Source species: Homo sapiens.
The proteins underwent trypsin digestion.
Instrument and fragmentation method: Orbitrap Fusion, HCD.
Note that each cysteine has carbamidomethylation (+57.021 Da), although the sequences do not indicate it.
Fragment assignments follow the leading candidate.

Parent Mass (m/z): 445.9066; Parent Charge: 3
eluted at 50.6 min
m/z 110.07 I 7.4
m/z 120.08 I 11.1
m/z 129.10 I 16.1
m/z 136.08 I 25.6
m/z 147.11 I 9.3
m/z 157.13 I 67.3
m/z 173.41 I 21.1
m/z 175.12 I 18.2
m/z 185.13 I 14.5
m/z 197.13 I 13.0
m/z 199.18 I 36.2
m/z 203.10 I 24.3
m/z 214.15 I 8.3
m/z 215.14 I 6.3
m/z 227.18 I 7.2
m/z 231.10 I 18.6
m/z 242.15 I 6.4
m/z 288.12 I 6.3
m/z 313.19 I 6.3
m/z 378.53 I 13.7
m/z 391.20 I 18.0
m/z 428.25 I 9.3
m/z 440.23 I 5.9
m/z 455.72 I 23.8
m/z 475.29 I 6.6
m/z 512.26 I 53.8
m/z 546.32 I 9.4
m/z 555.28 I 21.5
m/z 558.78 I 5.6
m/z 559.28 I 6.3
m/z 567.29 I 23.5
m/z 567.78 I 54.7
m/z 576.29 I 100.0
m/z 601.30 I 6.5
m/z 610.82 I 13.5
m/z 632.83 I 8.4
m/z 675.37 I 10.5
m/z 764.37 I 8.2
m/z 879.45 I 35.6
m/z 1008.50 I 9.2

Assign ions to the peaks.
Imm-Y: 136.08
a(2): 157.13
y(1): 175.12
b(2): 185.13
internal-IQ-CO: 214.15
internal-IQ: 242.15
internal-SEA: 288.12
b(3): 313.19
y(6)²⁺: 391.20
p-NH3³⁺: 440.23
y(7)²⁺: 455.72
y(8)²⁺: 512.26
y(9)-H2O²⁺: 567.29
y(9)-NH3²⁺: 567.78
y(9)²⁺: 576.29
y(5)-NH3: 601.30
y(10)²⁺: 632.83
y(6)-NH3: 764.37

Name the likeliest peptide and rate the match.
AIQLEYSEARR (confidence 0.99)
Probable second peptide in the scan: IITEGFEAAKEK [z=3] - y(1) 147.11, b(2) 227.18, y(4) 475.29, y(5) 546.32, y(6) 675.37, y(8) 879.45, y(9) 1008.50